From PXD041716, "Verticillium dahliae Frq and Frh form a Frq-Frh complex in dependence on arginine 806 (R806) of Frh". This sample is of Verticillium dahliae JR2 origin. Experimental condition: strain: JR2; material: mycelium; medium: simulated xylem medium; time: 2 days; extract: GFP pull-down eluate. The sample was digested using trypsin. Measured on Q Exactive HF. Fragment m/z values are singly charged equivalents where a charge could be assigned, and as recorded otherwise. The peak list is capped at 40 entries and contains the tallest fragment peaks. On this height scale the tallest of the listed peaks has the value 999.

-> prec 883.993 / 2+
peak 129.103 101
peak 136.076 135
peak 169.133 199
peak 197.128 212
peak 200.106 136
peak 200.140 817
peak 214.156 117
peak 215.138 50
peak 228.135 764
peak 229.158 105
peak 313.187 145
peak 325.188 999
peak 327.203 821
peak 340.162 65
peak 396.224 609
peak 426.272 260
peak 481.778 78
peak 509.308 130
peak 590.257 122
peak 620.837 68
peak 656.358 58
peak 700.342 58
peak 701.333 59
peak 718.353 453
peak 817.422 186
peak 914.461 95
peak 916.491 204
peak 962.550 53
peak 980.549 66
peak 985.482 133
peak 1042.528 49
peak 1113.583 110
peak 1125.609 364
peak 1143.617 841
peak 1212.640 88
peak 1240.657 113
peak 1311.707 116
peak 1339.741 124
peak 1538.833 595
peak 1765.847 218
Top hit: (cam)-AVVVKPNQSYPVQALP
Probability: 0.70
Measured neutral mass: 1765.971 Da
Annotation:
* 136.076 = immonium Y
* 169.133 = PV-CO internal
* 197.128 = PV internal
* 200.140 = a2
* 228.135 = b2
* 229.158 = y2
* 313.187 = QAL internal
* 325.188 = PVQ internal
* 327.203 = b3
* 340.162 = PNQ internal
* 396.224 = PVQA internal
* 426.272 = b4
* 481.778 = b9-H2O²⁺
* 509.308 = PVQAL internal
* 590.257 = PNQSY internal
* 620.837 = b11²⁺
* 962.550 = b9-H2O
* 980.549 = b9
* 1125.609 = b10-H2O
* 1143.617 = b10
* 1240.657 = b11
* 1339.741 = b12
* 1538.833 = b14